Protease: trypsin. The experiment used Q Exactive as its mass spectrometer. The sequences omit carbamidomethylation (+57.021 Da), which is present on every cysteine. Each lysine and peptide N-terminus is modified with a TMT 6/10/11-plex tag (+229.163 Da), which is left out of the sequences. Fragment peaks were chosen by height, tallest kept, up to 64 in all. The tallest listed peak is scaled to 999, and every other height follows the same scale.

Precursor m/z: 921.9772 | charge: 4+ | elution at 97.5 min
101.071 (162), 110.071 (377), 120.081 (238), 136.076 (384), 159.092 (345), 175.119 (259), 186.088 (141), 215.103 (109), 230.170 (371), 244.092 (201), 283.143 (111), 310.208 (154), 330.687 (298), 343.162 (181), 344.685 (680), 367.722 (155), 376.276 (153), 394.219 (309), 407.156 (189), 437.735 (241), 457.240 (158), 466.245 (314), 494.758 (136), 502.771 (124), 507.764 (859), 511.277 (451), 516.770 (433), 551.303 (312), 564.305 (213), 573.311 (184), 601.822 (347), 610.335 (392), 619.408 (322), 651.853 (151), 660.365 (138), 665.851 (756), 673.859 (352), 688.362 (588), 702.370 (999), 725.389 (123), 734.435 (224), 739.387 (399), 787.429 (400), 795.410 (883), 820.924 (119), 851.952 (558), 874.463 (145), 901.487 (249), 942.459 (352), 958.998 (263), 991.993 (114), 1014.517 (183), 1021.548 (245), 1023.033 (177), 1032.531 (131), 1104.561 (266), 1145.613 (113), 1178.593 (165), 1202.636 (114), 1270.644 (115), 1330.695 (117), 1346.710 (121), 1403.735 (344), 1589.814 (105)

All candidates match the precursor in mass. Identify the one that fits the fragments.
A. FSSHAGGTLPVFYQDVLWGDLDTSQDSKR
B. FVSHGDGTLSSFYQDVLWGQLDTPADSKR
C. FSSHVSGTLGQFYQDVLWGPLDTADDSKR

Option C: FSSHVSGTLGQFYQDVLWGPLDTADDSKR. The counts of b and y ions that match are 8 for A, 5 for B and 39 for C.

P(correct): 99%
Annotation: y1 = 175.119, y3 = 619.408, y3^2+ = 310.208, y4 = 734.435, y4^2+ = 367.722, y7 = 1021.548, y7^2+ = 511.277, y10 = 1346.710, y10^2+ = 673.859, y11 = 1403.735, y11^2+ = 702.370, y12 = 1589.814, y12^2+ = 795.410, y13^2+ = 851.952, y14^2+ = 901.487, y15^2+ = 958.998, y16^2+ = 1023.033, y17^2+ = 1104.561, y20^2+ = 1270.644, b3 = 551.303, b4 = 688.362, b4^2+ = 344.685, b5 = 787.429, b5^2+ = 394.219, b6 = 874.463, b6^2+ = 437.735, b7^2+ = 466.245, b8 = 1032.531, b8^2+ = 516.770, b9 = 1145.613, b9^2+ = 573.311, b10 = 1202.636, b10^2+ = 601.822, b11 = 1330.695, b11^2+ = 665.851, b12^2+ = 739.387, b13^2+ = 820.924, b15^2+ = 942.459, b16^2+ = 991.993, b7-18^2+ = 457.240, b8-18 = 1014.517, b8-18^2+ = 507.764, b9-18^2+ = 564.305, a4 = 660.365, internal-GQ = 186.088, internal-DV = 215.103, internal-QD = 244.092, internal-QDV = 343.162, internal-YQD = 407.156, Q immonium = 101.071, H immonium = 110.071, F immonium = 120.081, Y immonium = 136.076, W immonium = 159.092, tag ion = 230.170